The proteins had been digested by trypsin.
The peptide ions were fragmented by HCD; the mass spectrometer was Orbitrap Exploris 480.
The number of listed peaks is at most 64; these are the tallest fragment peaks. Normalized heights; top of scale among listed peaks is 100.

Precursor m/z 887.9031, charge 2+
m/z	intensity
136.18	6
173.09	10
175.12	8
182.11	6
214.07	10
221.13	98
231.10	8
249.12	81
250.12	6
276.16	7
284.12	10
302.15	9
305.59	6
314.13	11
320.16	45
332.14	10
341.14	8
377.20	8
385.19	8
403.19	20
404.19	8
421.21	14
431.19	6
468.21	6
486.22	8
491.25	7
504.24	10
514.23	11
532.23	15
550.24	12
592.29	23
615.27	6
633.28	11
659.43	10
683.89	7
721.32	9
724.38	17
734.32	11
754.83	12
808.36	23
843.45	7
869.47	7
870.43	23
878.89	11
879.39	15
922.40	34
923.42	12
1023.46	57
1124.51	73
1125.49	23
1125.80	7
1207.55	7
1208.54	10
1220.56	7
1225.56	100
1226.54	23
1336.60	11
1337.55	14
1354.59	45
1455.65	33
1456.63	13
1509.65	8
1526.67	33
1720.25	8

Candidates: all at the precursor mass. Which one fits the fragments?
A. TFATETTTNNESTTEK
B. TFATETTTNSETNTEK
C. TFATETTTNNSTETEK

B. The matched b and y ions number 14 for A, 17 for B and 14 for C.

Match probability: 99%
Annotated peaks:
| m/z | ion |
|---|---|
| 276.16 | y2 |
| 377.20 | y3 |
| 491.25 | y4 |
| 592.29 | y5 |
| 721.32 | y6 |
| 808.36 | y7 |
| 922.40 | y8 |
| 1023.46 | y9 |
| 1124.51 | y10 |
| 1225.56 | y11 |
| 1354.59 | y12 |
| 1455.65 | y13 |
| 1526.67 | y14 |
| 249.12 | b2 |
| 320.16 | b3 |
| 421.21 | b4 |
| 550.24 | b5 |
| 1207.55 | y11-H2O |
| 1208.54 | y11-NH3 |
| 1336.60 | y12-H2O |
| 1337.55 | y12-NH3 |
| 1509.65 | y14-NH3 |
| 754.83 | y14-H2O^2 |
| 302.15 | b3-H2O |
| 403.19 | b4-H2O |
| 532.23 | b5-H2O |
| 633.28 | b6-H2O |
| 734.32 | b7-H2O |
| 221.13 | a2 |
| 878.89 | p-H2O^2 |
| 879.39 | p-NH3^2 |
| 173.09 | internal-AT |
| 231.10 | internal-TE |
| 314.13 | internal-TET-H2O |
| 332.14 | internal-TET |